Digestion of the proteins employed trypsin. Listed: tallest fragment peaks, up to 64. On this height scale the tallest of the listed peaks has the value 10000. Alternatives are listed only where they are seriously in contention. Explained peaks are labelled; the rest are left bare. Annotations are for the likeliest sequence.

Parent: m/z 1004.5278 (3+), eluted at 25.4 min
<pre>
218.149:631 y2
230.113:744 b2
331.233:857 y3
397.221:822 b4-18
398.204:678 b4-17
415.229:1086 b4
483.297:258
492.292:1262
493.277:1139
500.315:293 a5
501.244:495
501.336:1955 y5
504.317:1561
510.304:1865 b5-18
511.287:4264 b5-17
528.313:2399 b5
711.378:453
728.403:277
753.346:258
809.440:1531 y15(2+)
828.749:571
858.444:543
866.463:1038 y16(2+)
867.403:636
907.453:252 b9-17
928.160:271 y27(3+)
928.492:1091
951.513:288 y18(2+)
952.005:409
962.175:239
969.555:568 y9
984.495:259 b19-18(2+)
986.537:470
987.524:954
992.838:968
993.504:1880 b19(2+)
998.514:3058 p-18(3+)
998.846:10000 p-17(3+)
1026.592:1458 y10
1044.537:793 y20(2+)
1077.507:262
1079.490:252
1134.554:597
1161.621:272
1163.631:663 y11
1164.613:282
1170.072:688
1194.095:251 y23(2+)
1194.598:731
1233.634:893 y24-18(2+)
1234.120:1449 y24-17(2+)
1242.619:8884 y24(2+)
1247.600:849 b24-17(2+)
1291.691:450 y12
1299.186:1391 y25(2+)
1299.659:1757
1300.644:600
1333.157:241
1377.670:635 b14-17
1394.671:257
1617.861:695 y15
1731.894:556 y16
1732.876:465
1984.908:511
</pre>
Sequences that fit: {"QTGKLPGNQGEAVNPTQQHGPKQDGILAK": "99%"}
PTMs: none
Theoretical neutral mass: 3010.5584 Da
Matched intensity: 74%
Bond coverage: 15 of 28